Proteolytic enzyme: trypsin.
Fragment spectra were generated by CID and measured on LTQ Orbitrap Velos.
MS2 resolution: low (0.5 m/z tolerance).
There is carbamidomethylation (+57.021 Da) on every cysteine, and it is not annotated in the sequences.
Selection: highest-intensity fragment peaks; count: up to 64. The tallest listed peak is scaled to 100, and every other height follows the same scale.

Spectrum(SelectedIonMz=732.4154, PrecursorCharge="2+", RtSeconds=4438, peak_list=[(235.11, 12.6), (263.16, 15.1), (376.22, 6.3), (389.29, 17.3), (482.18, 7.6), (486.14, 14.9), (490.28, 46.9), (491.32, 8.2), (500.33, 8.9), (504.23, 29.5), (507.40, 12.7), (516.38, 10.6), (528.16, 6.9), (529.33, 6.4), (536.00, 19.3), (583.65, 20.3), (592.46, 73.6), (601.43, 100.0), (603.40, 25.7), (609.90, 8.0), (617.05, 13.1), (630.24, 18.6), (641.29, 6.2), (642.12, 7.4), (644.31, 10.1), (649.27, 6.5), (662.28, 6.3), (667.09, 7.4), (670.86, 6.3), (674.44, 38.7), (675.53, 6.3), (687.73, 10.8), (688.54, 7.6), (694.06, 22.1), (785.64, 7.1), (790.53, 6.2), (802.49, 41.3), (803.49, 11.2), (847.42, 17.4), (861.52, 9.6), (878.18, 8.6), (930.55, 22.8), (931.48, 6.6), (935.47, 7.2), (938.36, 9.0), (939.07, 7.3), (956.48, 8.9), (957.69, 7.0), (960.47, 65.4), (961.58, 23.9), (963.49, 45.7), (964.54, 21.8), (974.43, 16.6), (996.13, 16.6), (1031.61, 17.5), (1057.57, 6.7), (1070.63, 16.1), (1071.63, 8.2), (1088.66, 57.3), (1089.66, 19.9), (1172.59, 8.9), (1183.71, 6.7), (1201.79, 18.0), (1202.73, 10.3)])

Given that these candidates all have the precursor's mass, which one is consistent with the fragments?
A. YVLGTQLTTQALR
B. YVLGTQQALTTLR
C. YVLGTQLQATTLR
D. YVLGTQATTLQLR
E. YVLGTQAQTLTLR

B fits best. b and y ions matched in the spectrum: 10 for A, 17 for B, 13 for C, 13 for D and 13 for E.

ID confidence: 99%
Ions assigned:
m/z 235.11: a2
m/z 263.16: b2
m/z 376.22: b3
m/z 389.29: y3
m/z 490.28: y4
m/z 491.32: y4 isotope
m/z 507.40: y9-H2O++
m/z 516.38: b5-H2O or y9++
m/z 536.00: y10-H2O++
m/z 592.46: y11-H2O++
m/z 601.43: y11++
m/z 603.40: y5
m/z 644.31: b6-H2O
m/z 662.28: b6
m/z 674.44: y6
m/z 675.53: y6 isotope
m/z 790.53: b7
m/z 802.49: y7
m/z 803.49: y7 isotope
m/z 861.52: b8
m/z 930.55: y8
m/z 931.48: y8 isotope
m/z 956.48: b9-H2O
m/z 974.43: b9
m/z 1031.61: y9
m/z 1057.57: b10-H2O
m/z 1070.63: y10-H2O
m/z 1088.66: y10
m/z 1089.66: y10 isotope
m/z 1183.71: y11-H2O
m/z 1201.79: y11
m/z 1202.73: y11 isotope